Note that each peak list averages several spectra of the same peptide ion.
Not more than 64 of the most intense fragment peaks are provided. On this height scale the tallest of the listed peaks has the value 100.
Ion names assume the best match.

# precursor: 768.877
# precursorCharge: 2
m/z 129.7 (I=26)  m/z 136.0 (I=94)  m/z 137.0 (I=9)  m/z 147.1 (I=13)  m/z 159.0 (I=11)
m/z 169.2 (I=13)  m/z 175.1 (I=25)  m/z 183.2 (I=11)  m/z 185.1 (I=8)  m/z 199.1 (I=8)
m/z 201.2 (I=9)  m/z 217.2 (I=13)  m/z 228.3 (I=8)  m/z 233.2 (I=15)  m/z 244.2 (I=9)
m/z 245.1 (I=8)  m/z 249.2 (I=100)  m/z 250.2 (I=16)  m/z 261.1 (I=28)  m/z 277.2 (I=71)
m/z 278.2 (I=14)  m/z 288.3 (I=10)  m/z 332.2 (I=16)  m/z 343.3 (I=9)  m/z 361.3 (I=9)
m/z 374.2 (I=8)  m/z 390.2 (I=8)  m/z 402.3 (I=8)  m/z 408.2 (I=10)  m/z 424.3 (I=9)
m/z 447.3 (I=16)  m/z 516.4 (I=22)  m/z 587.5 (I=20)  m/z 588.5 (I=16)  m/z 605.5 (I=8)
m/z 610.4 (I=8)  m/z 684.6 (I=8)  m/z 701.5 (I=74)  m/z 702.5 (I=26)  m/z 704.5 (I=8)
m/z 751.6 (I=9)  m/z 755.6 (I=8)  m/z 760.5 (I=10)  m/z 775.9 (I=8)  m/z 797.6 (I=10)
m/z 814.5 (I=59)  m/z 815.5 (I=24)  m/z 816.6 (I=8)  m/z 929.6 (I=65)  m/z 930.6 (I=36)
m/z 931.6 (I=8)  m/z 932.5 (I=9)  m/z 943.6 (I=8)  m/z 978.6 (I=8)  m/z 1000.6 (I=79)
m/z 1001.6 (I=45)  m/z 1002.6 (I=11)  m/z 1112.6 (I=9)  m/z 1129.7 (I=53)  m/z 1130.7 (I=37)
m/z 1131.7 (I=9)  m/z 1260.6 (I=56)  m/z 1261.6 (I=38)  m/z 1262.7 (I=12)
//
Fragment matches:
| m/z | ion |
|---|---|
| 175.1 | y1 +R |
| 288.3 | y2 +L |
| 402.3 | y3 +N |
| 516.4 | y4 +N |
| 587.5 | y5 +A |
| 701.5 | y6 +N |
| 814.5 | y7 +I |
| 929.6 | y8 +D |
| 1000.6 | y9 +A |
| 1129.7 | y10 +E |
| 1260.6 | y11 +M |
| 277.2 | b2 +YL |
| 408.2 | b3 +M |
| 1112.6 | y10-NH3 |
| 390.2 | b3-H2O |
| 932.5 | b8-H2O |
| 249.2 | a2 |
| 702.5 | y6 isotope |
| 815.5 | y7 isotope |
| 930.6 | y8 isotope |
| 1001.6 | y9 isotope |
| 1130.7 | y10 isotope |
| 1261.6 | y11 isotope |
Call: YLMEADINANNLR
Probability correct: 99%
Alternative assignments: none close
Elemental formula: C65H105N19O22S; Calculated monoisotopic mass: 1535.7402 Da; Explained intensity: 62%; Bond coverage: 11 of 12; Residues the ladder does not order: Y1-L2

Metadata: The origin of the sample is Zea mays. Fragmented by HCD. Fragments were measured at unit resolution, so match them within 0.5 m/z.